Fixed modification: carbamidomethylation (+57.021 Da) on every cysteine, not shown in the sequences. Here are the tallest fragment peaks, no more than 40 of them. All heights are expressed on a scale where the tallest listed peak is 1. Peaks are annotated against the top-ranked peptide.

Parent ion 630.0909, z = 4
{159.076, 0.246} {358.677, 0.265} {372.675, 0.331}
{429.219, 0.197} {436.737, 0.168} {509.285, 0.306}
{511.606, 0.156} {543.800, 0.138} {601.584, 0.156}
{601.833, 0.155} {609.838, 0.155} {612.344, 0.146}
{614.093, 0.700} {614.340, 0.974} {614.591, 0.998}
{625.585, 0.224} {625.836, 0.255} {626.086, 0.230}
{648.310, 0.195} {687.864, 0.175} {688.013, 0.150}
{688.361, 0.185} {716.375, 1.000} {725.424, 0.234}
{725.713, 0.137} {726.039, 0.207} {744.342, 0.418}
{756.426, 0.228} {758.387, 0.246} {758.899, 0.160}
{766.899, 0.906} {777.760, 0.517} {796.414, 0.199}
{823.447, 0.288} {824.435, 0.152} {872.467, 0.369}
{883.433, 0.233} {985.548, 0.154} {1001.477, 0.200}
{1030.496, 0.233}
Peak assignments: {"159.08": "a2", "436.74": "b8^2", "509.29": "y9^2", "511.61": "y14^3", "543.80": "b10^2", "612.34": "b6", "614.09": "parent-CH4SO^4", "614.34": "parent-CH4SO^4 iso1", "614.59": "parent-CH4SO^4 iso2", "625.59": "parent-H2O^4", "625.84": "parent-NH3^4", "626.09": "parent-NH3^4 iso1", "687.86": "y12^2", "688.36": "y12^2 iso1", "716.38": "y13^2", "725.42": "b7", "758.39": "y14-NH3^2", "766.90": "y14^2", "777.76": "y21^3", "823.45": "y15^2", "872.47": "b8", "985.55": "b9"}
Candidate sequences: {"DAGIRVIM(+15.99)ITGDNKGTAIAICRR": "90%"}
Modified residues: oxidation on M8; Theoretical neutral mass: 2516.3315 Da; Precursor mass error: +1.2 ppm; Backbone bonds with an ion: 8 of 22

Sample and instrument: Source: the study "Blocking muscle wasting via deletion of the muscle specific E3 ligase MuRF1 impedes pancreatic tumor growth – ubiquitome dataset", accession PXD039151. The sample was sourced from Mus musculus. The sample: material: tibialis anterior muscle (pooled); extract: diGly (K-ε-GG) ubiquitin remnant peptide enrichment. The peptides come from proteins digested with trypsin. Instrument: Orbitrap Fusion Lumos; fragmentation: HCD.